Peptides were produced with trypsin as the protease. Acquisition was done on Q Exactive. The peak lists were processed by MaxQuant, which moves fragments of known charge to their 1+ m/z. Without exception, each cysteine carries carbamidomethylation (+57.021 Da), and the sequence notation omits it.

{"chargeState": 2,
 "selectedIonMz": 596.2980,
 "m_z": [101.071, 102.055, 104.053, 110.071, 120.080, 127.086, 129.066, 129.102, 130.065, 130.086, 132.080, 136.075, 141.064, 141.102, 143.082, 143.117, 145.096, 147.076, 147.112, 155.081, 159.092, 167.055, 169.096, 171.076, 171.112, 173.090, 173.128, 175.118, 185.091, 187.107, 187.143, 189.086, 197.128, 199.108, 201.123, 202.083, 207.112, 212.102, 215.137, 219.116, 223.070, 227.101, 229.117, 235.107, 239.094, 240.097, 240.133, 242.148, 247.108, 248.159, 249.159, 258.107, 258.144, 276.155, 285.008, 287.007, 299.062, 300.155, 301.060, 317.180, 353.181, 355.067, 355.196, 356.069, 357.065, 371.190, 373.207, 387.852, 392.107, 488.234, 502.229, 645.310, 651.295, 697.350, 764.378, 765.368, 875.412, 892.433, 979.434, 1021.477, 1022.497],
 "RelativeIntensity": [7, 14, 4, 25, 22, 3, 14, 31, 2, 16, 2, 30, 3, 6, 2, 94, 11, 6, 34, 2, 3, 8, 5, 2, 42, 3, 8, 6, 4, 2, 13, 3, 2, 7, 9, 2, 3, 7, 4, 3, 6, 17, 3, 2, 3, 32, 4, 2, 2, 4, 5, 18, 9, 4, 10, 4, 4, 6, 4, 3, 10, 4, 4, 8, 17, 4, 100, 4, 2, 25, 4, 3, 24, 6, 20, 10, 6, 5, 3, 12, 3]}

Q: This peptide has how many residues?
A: The peptide has 10 residues.

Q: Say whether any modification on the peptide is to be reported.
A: No, nothing to report.

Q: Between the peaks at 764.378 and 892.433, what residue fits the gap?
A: It works out to 128.055, which fits glutamine (Q) (residue mass 128.059).

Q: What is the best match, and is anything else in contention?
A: AVEQLYDPEK [firm, 99%]

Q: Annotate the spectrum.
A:
imm(Q)	101.071
imm(E)	102.055
y1-H2O	129.102
y1-NH3	130.086
imm(Y)	136.075
a2	143.117
y1	147.112
b2	171.112
int(PE-CO)	199.108
int(VE-CO)	201.123
int(PE)	227.101
int(VE)	229.117
int(EQ-H2O)	240.097
int(QL)	242.148
int(EQ)	258.107
y2-H2O	258.144
y2	276.155
b3	300.155
int(EQL-H2O)	353.181
y3-H2O	355.196
int(EQL)	371.190
y3	373.207
y4	488.234
y5	651.295
y6	764.378
y7-NH3	875.412
y7	892.433
y8	1021.477